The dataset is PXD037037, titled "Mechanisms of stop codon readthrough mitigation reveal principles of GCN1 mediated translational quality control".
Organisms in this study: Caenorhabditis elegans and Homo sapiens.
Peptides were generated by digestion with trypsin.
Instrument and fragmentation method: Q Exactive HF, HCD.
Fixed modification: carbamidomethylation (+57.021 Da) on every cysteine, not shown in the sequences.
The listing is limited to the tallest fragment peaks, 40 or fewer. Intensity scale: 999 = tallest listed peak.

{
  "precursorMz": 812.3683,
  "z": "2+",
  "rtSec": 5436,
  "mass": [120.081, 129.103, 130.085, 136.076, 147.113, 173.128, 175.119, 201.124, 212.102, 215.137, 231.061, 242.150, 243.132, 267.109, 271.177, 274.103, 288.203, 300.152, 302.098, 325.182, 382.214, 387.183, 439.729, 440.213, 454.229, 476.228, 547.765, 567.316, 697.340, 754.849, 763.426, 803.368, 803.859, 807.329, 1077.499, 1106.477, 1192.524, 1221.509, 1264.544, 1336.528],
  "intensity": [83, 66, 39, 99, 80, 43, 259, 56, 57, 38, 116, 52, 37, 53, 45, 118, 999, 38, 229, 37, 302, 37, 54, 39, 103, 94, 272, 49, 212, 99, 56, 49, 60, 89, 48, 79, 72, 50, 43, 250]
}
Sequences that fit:
1) DDALDSEDFGRDLR (almost certain)
Mods: none | Error: +3.0 ppm | Share of listed intensity explained: 69% | From protein: Spectrin alpha chain (spc-1, Q21408) | Protein positions: 1217-1230 | Taxon: Caenorhabditis elegans | Stretches of unproven order: L4-D5, S6-E7, F9-R11
Explained peaks:
120.081: F immonium
175.119: y1
231.061: b2
271.177: y2-NH3
274.103: a3
288.203: y2
302.098: b3
439.729: y7++
476.228: internal DFGR
547.765: y9++
697.340: y12++
754.849: y13++
763.426: y6
803.368: prec-H2O++
803.859: prec-NH3++
1077.499: y9-NH3
1192.524: y10-NH3
1221.509: b11
1336.528: b12